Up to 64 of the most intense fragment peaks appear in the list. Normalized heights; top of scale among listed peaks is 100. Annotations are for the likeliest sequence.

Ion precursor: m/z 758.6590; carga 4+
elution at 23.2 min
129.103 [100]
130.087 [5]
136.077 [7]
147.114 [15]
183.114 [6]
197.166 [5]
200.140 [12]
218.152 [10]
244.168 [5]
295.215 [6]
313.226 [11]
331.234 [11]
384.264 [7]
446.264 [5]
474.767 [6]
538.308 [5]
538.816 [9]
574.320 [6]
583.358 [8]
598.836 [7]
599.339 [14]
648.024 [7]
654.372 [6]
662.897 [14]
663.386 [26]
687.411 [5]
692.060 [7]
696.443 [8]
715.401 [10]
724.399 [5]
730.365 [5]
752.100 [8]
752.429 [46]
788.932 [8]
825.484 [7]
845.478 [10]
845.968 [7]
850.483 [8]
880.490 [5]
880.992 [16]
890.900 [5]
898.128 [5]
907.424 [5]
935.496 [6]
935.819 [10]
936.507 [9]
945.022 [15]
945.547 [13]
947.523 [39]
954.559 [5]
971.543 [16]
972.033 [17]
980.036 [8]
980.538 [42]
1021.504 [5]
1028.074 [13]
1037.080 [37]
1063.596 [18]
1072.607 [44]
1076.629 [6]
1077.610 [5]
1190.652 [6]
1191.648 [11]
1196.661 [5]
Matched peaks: 129.103 is y(1)-H2O, 947.523 is b(18)-H2O++, 147.114 is y(1), 845.478 is b(16)-H2O++, 136.077 is Y immonium, 845.968 is b(16)-NH3++, 935.496 is y(25)+++, 1021.504 is y(8), 130.087 is y(1)-NH3, 244.168 is y(2)
Peptide candidates:
* KVIISAPAKEEDITIVM[+15.9949]GVNEEKYNPK (confidence 60%)
Neutral mass: 3030.607 Da
Probably mixed in: KAIAQAIEQKDKPYLQDLAK/3 at m/z 757.77, with 200.140 is b(2), 218.152 is y(2), 313.226 is b(3), 331.234 is y(3), 384.264 is b(4), 446.264 is y(4), 574.320 is y(5), 583.358 is b(6), 696.443 is b(7), 825.484 is b(8), 1196.661 is b(11)

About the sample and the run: The sample is from Acididesulfobacillus acetoxydans. Sample conditions: strain: DSM 29876; material: cells; medium: anoxic basal medium with glycerol and yeast extract; time: mid-exponential phase; treatment: sulfate as electron acceptor (20 mM sulfate). Protease for the digest: trypsin. The mass spectrometer used was Orbitrap Exploris 480, with HCD as the fragmentation method.